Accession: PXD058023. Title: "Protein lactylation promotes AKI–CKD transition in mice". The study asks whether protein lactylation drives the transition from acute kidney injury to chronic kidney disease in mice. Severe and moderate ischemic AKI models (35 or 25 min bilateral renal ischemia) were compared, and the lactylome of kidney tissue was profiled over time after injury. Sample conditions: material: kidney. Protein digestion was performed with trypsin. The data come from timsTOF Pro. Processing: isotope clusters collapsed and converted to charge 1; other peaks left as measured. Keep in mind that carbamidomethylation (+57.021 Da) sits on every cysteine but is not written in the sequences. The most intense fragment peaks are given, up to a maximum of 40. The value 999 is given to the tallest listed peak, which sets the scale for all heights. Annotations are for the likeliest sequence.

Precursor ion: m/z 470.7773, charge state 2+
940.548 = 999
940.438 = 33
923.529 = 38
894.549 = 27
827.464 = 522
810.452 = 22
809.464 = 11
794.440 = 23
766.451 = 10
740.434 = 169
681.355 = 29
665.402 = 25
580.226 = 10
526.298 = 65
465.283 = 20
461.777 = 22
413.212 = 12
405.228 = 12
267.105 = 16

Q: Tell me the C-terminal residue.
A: It is lysine (K).

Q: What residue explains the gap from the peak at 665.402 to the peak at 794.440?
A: Gap of 129.038 observed, consistent with residue mass 129.043 for glutamate (E).

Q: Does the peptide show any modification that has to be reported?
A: Yes. Present: hydroxyisobutyrylation on K3.

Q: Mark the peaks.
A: y3 at 413.212; y4 at 526.298; y5 at 740.434; y6 at 827.464; b5 at 665.402; b6 at 794.440; y6-H2O at 809.464; y6-H2O++ at 405.228; a6 at 766.451; prec-H2O++ at 461.777; prec at 940.548; int(K(hib)IH) at 465.283

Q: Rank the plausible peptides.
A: ISK(hib)IHEK
Confidence in the match: 0.90

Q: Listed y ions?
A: y3, y4, y5 and y6.